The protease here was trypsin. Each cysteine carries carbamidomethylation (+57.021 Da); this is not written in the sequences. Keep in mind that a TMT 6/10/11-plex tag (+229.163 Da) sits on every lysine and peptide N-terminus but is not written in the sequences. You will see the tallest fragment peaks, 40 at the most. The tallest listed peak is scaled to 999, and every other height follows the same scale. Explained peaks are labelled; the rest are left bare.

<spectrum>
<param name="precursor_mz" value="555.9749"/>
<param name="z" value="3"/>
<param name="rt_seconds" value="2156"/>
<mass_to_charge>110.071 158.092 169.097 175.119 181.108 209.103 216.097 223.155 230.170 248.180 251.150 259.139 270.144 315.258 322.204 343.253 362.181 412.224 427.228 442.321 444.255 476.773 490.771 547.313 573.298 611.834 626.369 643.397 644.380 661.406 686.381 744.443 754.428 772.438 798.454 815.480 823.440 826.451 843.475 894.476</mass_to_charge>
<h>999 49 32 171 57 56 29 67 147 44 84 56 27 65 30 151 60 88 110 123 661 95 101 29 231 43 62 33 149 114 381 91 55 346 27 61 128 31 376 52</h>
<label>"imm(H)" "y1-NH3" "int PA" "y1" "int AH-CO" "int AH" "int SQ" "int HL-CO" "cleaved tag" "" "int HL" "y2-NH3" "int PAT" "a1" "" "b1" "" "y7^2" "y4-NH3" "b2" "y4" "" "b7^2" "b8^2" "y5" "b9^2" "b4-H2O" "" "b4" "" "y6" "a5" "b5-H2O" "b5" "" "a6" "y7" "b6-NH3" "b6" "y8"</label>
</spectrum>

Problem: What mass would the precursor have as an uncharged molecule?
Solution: 1664.903 Da. Working: subtract the proton mass 1.00728 from the m/z, then multiply by 3.

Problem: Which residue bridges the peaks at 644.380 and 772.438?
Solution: Gap 128.058: glutamine (Q), residue mass 128.059.

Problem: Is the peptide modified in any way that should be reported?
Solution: No, nothing to report.

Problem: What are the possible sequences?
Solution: IVDSQAHLEPATR 99%

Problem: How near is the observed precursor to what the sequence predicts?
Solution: Theoretical m/z 555.9756; mass error -1.2 ppm.

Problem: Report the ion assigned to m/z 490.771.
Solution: m/z 490.771, ion b7^2, the first 7 residues (IVDSQAH), charge 2+.